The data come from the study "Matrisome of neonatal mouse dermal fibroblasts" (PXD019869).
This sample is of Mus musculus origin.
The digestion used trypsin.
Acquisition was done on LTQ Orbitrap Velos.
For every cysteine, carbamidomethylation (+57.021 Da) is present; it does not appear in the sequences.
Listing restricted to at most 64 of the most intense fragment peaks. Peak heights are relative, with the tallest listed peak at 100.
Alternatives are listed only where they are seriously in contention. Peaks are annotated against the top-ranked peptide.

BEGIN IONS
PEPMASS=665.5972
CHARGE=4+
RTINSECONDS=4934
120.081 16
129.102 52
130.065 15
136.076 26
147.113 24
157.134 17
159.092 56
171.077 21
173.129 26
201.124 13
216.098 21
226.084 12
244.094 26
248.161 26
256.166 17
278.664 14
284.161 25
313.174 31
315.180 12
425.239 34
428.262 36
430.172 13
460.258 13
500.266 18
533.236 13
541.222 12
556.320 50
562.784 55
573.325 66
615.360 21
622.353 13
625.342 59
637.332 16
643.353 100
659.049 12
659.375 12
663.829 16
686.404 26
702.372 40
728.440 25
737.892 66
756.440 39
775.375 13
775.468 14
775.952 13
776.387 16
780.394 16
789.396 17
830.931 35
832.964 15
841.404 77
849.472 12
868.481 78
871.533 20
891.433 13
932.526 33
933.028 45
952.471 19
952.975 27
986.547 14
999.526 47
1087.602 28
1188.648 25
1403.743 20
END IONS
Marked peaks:
- 147.113: y1
- 248.161: y2
- 573.325: y5
- 686.404: y6
- 871.533: y8
- 986.547: y9
- 1087.602: y10
- 1188.648: y11
- 1403.743: y13
- 702.372: y13^2
- 737.892: y14^2
- 830.931: y15^2
- 952.471: y17^2
- 315.180: b3
- 428.262: b4
- 556.320: b5
- 278.664: b5^2
- 643.353: b6
- 756.440: b7
- 999.526: b9
- 500.266: b9^2
- 129.102: y1-18
- 625.342: b6-18
- 313.174: b6-18^2
- 663.829: b12-17^2
- 615.360: a6
- 728.440: a7
- 173.129: int SI-28
- 201.124: int SI
- 216.098: int QS
- 226.084: int NE-18
- 244.094: int NE
- 430.172: int NEW
- 159.092: imm. W
- 952.975: y17^2 13C
Sequences that fit:
#1 RSALQSINEWASQTTDGKLPEVTK	99%
PTMs: none
Chemical formula: C114H187N33O40
Calculated monoisotopic mass: 2658.3613 Da
Intensity explained: 62%
Protein match: Serpin H1 (Serpinh1, P19324)
Protein positions: 166-189
Residues whose order the peaks leave open: R1-A3, N8-E9, S12-Q13, G17-K18, P20-V22